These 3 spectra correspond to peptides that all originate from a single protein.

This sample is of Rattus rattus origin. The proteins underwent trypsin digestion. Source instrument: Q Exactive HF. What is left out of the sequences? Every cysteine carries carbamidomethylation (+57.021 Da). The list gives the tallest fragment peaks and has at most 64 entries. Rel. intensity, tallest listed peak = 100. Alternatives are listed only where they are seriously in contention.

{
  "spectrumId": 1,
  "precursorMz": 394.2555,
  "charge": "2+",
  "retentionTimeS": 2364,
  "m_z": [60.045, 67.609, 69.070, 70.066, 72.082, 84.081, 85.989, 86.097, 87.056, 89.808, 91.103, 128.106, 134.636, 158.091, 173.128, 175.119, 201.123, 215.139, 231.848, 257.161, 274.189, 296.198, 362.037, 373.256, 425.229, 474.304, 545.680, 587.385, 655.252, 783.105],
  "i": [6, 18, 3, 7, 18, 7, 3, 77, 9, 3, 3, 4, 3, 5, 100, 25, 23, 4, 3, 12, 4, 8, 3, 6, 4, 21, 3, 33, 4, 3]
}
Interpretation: SLLTVVR (confident, 99%)
Peaks accounted for: 60.045 (a1), 72.082 (immonium V), 86.097 (immonium L/I), 158.091 (y1-NH3), 173.128 (a2), 175.119 (y1), 201.123 (b2), 215.139 (internal LT), 257.161 (y2-NH3), 274.189 (y2), 296.198 (b3-H2O), 373.256 (y3), 474.304 (y4), 587.385 (y5)

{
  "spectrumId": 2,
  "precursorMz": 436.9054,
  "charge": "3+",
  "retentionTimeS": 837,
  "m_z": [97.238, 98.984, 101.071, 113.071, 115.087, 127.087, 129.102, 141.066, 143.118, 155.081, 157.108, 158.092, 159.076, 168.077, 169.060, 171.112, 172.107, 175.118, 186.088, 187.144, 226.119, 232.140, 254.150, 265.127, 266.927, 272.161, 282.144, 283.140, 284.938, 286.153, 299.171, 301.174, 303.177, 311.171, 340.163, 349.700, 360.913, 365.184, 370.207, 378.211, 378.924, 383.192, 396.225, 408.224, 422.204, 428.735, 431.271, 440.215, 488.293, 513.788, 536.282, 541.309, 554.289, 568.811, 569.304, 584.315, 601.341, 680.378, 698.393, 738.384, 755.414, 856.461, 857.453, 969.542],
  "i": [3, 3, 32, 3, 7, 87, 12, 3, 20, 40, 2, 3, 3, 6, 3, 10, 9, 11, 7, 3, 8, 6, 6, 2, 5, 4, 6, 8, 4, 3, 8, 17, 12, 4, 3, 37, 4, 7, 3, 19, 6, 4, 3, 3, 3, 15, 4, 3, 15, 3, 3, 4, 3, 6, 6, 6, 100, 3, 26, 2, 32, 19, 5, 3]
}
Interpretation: GPQGLTGPP(ox)GKAGR (probable, 90%)
Peaks accounted for: 101.071 (immonium Q), 127.087 (a2), 141.066 (internal TG-H2O), 143.118 (internal GL-CO), 155.081 (b2), 157.108 (y1-H2O), 158.092 (y1-NH3), 159.076 (internal TG), 171.112 (internal GL), 175.118 (y1), 186.088 (internal QG), 226.119 (internal PQ), 232.140 (y2), 254.150 (internal GLT-H2O), 265.127 (b3-H2O), 272.161 (internal GLT), 283.140 (b3), 286.153 (y3-NH3), 299.171 (internal QGL), 301.174 (y6^2+), 303.177 (y3), 340.163 (b4), 349.700 (y7^2+), 370.207 (internal P(ox)GKA), 378.211 (y8^2+), 396.225 (internal PQGL), 428.735 (y9^2+), 431.271 (y4), 488.293 (y5), 513.788 (y11^2+), 536.282 (b6-H2O), 554.289 (b6), 568.811 (y12-H2O^2+), 569.304 (y12-NH3^2+), 584.315 (y6-NH3), 601.341 (y6), 698.393 (y7), 738.384 (y8-NH3), 755.414 (y8), 856.461 (y9), 969.542 (y10)

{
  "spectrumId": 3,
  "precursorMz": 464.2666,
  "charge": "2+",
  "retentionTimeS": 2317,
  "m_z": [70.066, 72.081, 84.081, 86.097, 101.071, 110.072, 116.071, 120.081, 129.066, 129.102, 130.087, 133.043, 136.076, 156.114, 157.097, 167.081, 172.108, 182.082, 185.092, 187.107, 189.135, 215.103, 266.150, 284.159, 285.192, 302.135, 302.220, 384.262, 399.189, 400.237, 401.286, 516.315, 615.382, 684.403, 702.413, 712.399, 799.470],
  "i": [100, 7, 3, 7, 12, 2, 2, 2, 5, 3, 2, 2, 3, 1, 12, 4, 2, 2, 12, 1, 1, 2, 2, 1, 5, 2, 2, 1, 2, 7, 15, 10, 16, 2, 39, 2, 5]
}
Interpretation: GAPSVDVLR(me) (probable, 90%)
Peaks accounted for: 70.066 (immonium P), 72.081 (immonium V), 86.097 (immonium L/I), 101.071 (a2), 129.066 (b2), 157.097 (internal PS-CO), 167.081 (internal PS-H2O), 172.108 (y1-NH3), 185.092 (internal PS), 187.107 (internal SV), 189.135 (y1), 215.103 (internal VD), 266.150 (internal PSV-H2O), 284.159 (internal PSV), 285.192 (y2-NH3), 302.135 (internal SVD), 302.220 (y2), 384.262 (y3-NH3), 399.189 (internal PSVD), 400.237 (y7^2+), 401.286 (y3), 516.315 (y4), 615.382 (y5), 684.403 (y6-H2O), 702.413 (y6), 799.470 (y7)

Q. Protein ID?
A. Collagen type XI alpha 2 chain (Col11a2, A0ABK0M6S3, Rattus norvegicus).